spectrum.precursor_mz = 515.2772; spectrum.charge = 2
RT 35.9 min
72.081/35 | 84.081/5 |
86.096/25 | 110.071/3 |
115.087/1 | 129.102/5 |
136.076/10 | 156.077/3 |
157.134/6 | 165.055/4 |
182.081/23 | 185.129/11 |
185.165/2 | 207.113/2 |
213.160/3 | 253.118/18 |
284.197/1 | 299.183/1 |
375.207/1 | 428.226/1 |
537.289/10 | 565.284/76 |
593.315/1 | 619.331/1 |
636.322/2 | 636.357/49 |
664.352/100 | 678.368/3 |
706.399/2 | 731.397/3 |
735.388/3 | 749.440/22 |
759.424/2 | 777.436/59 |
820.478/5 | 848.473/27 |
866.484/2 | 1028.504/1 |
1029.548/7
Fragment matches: y1 (182.081) | y2 (253.118) | b3 (299.183) | b4 (428.226) | b5 (565.284) | b6 (664.352) | b7 (777.436) | b8 (848.473) | b7-H2O (759.424) | a2 (115.087) | a5 (537.289) | a6 (636.357) | a7 (749.440) | a8 (820.478) | precursor (1029.548) | internal-LA-CO (157.134) | internal-LA (185.129) | internal-VL-CO (185.165) | internal-VL (213.160) | internal-VLA (284.197) | imm V (72.081) | imm L/I (86.096) | imm H (110.071) | imm Y (136.076)
Peptide candidates:
#1 AAREHVLAY - 99%
Elemental formula: C46H72N14O13
Intensity explained: 93%
Backbone bonds with an ion: 6 of 8
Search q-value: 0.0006
Species: Homo sapiens
Precursor neutral mass: 1028.540 Da

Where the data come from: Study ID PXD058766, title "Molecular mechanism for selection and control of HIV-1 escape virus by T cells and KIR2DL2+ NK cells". The study covers Homo sapiens and Human immunodeficiency virus 1. HLA class I-peptide complexes immunoprecipitated with W6/32 from infected cells, acid-eluted, RP-HPLC pre-fractionated into odd/even pools; nanoLC C18 60 min gradient, Q Exactive HF-X DDA, HCD. Recorded for this sample: strain: CD4.221-C*12:02; material: B lymphoblastoid cells; treatment: HIV-1 NL4-3 PolV472A infection; genotype: virus Pol V472A mutant; time: 3 days post infection; extract: HLA class I peptides (W6/32 immunoprecipitation); fraction: even fraction pool. The samples were not digested with a protease.